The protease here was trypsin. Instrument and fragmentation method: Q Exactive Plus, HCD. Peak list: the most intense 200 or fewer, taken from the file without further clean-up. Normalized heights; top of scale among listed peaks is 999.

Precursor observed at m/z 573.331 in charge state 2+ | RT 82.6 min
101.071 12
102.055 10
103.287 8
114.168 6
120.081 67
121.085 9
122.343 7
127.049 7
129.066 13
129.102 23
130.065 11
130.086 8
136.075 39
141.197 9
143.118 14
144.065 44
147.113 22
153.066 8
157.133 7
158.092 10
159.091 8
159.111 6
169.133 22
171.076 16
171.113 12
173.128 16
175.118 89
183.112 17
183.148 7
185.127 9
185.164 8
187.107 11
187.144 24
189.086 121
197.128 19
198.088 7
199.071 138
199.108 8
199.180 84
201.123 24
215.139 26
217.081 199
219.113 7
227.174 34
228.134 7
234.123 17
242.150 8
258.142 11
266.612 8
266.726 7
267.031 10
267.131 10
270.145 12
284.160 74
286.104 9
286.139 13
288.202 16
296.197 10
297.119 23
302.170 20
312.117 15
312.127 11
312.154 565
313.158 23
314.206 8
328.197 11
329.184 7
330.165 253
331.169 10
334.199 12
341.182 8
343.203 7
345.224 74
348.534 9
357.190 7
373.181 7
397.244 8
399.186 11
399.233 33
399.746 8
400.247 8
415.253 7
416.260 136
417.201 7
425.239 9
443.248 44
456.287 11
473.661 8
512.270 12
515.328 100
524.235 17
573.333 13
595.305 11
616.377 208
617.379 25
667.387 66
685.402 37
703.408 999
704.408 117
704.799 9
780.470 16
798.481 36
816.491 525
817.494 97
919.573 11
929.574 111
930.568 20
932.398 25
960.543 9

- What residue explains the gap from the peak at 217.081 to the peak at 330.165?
  The gap amounts to 113.084; the matching residue is leucine or isoleucine (L/I) at residue mass 113.084.

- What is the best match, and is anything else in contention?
  DTLLSTVAGIR
Estimated probability: 99%
Other candidates: n/a

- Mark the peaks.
  175.12 = y1 | 288.20 = y2 | 345.22 = y3 | 416.26 = y4 | 515.33 = y5 | 616.38 = y6 | 703.41 = y7 | 816.49 = y8 | 929.57 = y9 | 217.08 = b2 | 330.17 = b3 | 443.25 = b4 | 158.09 = y1-NH3 | 328.20 = y3-NH3 | 399.23 = y4-NH3 | 685.40 = y7-H2O | 343.20 = y7-H2O++ | 798.48 = y8-H2O | 399.75 = y8-H2O++ | 456.29 = y9-H2O++ | 199.07 = b2-H2O | 312.15 = b3-H2O | 425.24 = b4-H2O | 512.27 = b5-H2O | 189.09 = a2 | 302.17 = a3 | 415.25 = a4 | 101.07 = int. AG-CO | 129.07 = int. AG | 143.12 = int. VA-CO | 171.11 = int. VA | 173.13 = int. LS-CO | 183.11 = int. LS-H2O | 187.14 = int. TL-CO | 197.13 = int. TL-H2O | 199.18 = int. LL-CO | 201.12 = int. LS | 215.14 = int. TL | 227.17 = int. LL | 228.13 = int. VAG | 242.15 = int. AGI | 296.20 = int. LLS-H2O | 314.21 = int. LLS | 313.16 = b3-H2O M+1 | 331.17 = b3 M+1 | 400.25 = y8-H2O++ M+1 | 617.38 = y6 M+1 | 704.41 = y7 M+1 | 817.49 = y8 M+1